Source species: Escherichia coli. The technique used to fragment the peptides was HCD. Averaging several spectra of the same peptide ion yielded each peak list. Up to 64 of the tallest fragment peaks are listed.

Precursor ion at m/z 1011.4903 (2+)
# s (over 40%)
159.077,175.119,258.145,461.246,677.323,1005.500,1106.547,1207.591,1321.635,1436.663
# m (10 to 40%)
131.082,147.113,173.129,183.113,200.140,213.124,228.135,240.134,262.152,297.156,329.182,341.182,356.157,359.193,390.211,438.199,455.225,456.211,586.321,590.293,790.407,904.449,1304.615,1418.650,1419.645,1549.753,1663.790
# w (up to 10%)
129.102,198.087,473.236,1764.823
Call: SAVTNLN(+0.98)NTTTNLSEAQSR, 98%
PTMs: deamidation on N7 | Matched intensity: 88% | Bond coverage: 17 of 18 | From protein: Flagellin (fliC, P04949) | Order not shown by the fragments: S1-A2
Matched peaks: a2 (131.082), b2 (159.077), y1 (175.119), NL-CO internal (200.140), NL internal (228.135), b3-H2O (240.134), b3 (258.145), y2 (262.152), TNL internal (329.182), b4-H2O (341.182), b4 (359.193), y3 (390.211), b5-H2O (455.225), b5-NH3 (456.211), y4 (461.246), b5 (473.236), b6 (586.321), y5 (590.293), y6 (677.323), y7 (790.407), y8 (904.449), y9 (1005.500), y10 (1106.547), y11 (1207.591), y12-NH3 (1304.615), y12 (1321.635), y13-H2O (1418.650), y13-NH3 (1419.645), y13 (1436.663), y14 (1549.753), y15 (1663.790)